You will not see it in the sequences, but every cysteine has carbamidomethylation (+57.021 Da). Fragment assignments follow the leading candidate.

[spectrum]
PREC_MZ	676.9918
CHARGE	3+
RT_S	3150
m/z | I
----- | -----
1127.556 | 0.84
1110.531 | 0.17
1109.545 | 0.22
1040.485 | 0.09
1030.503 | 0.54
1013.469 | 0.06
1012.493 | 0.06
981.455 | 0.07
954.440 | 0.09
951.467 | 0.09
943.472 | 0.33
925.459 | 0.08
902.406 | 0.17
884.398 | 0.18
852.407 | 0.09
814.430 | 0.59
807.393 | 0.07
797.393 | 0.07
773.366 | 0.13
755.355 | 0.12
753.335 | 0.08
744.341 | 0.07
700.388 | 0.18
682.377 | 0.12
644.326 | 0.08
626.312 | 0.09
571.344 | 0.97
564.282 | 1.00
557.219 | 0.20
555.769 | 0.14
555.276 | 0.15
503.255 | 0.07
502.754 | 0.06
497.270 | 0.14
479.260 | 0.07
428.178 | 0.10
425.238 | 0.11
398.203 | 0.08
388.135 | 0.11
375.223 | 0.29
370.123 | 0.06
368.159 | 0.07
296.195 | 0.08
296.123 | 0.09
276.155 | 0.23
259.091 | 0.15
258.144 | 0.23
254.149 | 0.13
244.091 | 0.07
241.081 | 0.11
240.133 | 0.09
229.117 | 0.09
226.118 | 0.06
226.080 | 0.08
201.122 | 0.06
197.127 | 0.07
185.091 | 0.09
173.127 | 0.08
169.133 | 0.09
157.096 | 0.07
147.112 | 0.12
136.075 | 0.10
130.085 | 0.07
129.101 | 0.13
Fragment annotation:
y1-H2O+	129.101
y1-NH3+	130.085
y1+	147.112
internal PS-CO	157.096
internal PV-CO	169.133
internal SL-CO	173.127
internal PS	185.091
internal PV	197.127
internal SL	201.122
internal EN-H2O	226.080
internal VE	229.117
internal EE-H2O	241.081
internal EN	244.091
b3-H2O+	254.149
y2-H2O+	258.144
internal EE	259.091
y2+	276.155
internal PVV	296.195
internal EEE-H2O	370.123
y3+	375.223
internal EEE	388.135
b5-H2O+	398.203
internal EPVV	425.238
internal PSEN	428.178
b6-H2O+	497.270
y10-H2O++	555.276
y10-NH3++	555.769
internal PSENE	557.219
y10++	564.282
y5+	571.344
b7-H2O+	626.312
b7+	644.326
y6-H2O+	682.377
y6+	700.388
b8-H2O+	755.355
b8+	773.366
y7+	814.430
b9-H2O+	884.398
b9+	902.406
y8-H2O+	925.459
y8+	943.472
b10-H2O+	981.455
y9-H2O+	1012.493
y9-NH3+	1013.469
y9+	1030.503
y10-H2O+	1109.545
y10-NH3+	1110.531
y10+	1127.556
Candidate: ASLGSVEEEPSENEPVVEK - 99%
Elemental formula: C85H137N21O36 | Mass error: +0.0 ppm | Taxon: Pisum sativum | Measured neutral mass: 2027.954 Da

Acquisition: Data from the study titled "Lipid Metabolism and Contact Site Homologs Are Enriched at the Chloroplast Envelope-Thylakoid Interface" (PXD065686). Origin (species): Lathyrus oleraceus. Sample conditions: material: chloroplast membrane fraction; extract: sucrose gradient membrane fraction, in-gel tryptic digest. The digestion used trypsin. What were the spectra measured on? Orbitrap Eclipse.